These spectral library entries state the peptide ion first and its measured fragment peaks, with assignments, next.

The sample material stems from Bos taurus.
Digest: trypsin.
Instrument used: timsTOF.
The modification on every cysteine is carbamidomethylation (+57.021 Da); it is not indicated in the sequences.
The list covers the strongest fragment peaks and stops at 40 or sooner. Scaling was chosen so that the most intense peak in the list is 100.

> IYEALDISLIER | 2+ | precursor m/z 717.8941
• 213.090	10
• 226.125	9
• 234.129	13
• 249.160	9 "a2"
• 262.120	9
• 263.120	9
• 277.158	10 "b2"
• 293.115	18
• 325.178	9
• 399.124	8
• 406.197	50 "b3"
• 439.716	8
• 477.224	28
• 488.313	9
• 540.718	16
• 551.837	10
• 560.173	11
• 562.318	12 "a5"
• 589.648	10
• 590.313	11 "b5"
• 617.354	79 "y5"
• 628.778	9
• 687.338	8 "b6-H2O"
• 700.775	8
• 730.442	86 "y6"
• 732.450	13
• 739.367	16
• 787.434	18
• 845.471	100 "y7"
• 870.550	15
• 871.433	8
• 957.582	14
• 958.548	43 "y8"
• 1029.587	68 "y9"
• 1072.603	19
• 1073.622	11
• 1074.619	15
• 1158.633	98 "y10"
• 1172.699	11
• 1321.700	15 "y11"
Match confidence: 0.99